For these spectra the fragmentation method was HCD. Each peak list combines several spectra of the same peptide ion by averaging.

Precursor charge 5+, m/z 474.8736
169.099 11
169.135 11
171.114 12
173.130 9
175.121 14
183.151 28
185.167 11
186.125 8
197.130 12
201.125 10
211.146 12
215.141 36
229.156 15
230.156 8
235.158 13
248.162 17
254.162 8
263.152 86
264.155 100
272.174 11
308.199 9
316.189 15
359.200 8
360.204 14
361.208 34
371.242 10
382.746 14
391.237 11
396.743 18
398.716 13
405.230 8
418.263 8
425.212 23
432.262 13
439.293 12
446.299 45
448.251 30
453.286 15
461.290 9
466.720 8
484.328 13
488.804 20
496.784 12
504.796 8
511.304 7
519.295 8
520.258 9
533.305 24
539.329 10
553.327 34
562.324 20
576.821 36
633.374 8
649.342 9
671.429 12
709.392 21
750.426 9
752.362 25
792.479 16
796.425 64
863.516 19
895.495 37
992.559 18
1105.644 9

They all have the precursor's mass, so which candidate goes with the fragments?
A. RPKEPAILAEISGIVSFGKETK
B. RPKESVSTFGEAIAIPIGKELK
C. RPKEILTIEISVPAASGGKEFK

A - RPKEPAILAEISGIVSFGKETK. The b and y ions that match come to 18 for A, 2 for B and 2 for C.

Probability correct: 99%
Ions assigned:
230.156 → y2-H2O
248.162 → y2
254.162 → b2
359.200 → y3-H2O
396.743 → b7^2
398.716 → y7^2
448.251 → y8^2
453.286 → b8^2
488.804 → b9^2
504.796 → y9^2
511.304 → b4
533.305 → y10^2
553.327 → b10^2
562.324 → y5
576.821 → y11^2
709.392 → y6
792.479 → b7
796.425 → y7
895.495 → y8
1105.644 → b10